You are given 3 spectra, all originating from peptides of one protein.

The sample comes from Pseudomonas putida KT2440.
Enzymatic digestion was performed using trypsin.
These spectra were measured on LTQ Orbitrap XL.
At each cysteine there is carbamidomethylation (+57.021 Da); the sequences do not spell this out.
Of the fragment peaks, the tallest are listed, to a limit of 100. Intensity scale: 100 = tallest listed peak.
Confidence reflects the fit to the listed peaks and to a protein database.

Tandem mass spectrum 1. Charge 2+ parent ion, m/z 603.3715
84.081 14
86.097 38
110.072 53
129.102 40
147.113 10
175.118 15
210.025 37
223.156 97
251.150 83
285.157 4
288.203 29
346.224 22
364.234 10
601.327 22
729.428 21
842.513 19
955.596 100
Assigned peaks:
84.081 Imm-K-17
86.097 Imm-L/I
110.072 Imm-H
175.118 y1
223.156 a2
251.150 b2
288.203 y2
346.224 b3-18
364.234 b3
601.327 y5
729.428 y6
842.513 y7
955.596 y8
Interpretation: HILIKPSEIR, 99%

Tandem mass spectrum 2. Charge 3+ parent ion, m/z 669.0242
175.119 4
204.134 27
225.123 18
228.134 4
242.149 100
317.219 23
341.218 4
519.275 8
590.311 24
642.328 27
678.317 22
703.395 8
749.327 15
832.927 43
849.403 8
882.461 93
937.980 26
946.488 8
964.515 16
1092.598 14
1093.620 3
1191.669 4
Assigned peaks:
204.134 y2
225.123 b2-17
228.134 int(QV)
242.149 b2
317.219 y3
341.218 b3
519.275 y5
590.311 y6
703.395 y7
832.927 y15^2
882.461 y16^2
937.980 y17-17^2
946.488 y17^2
964.515 y9
1092.598 y10
1191.669 y11
Interpretation: IQVSEQEVKNFLASDLGK, 99%

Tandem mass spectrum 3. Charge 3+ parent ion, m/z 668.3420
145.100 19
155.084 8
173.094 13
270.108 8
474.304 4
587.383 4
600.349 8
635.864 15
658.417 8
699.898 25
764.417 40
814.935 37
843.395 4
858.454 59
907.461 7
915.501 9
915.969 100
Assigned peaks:
145.100 a2
155.084 b2-18
173.094 b2
270.108 b3-18
474.304 y4
587.383 y5
600.349 y10^2
635.864 y11^2
658.417 y6
699.898 y12^2
764.417 y13^2
814.935 y14^2
858.454 y15^2
907.461 y16-17^2
915.969 y16^2
Interpretation: ATDSTEQAREQQALSVLR, 99%

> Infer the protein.
Chaperone SurA (surA, Q88QT4).

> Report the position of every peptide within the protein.
IQVSEQEVKNFLASDLGK (143-160), HILIKPSEIR (282-291), ATDSTEQAREQQALSVLR (377-394).

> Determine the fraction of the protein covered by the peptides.
Of 427 residues, they cover 46 (11%).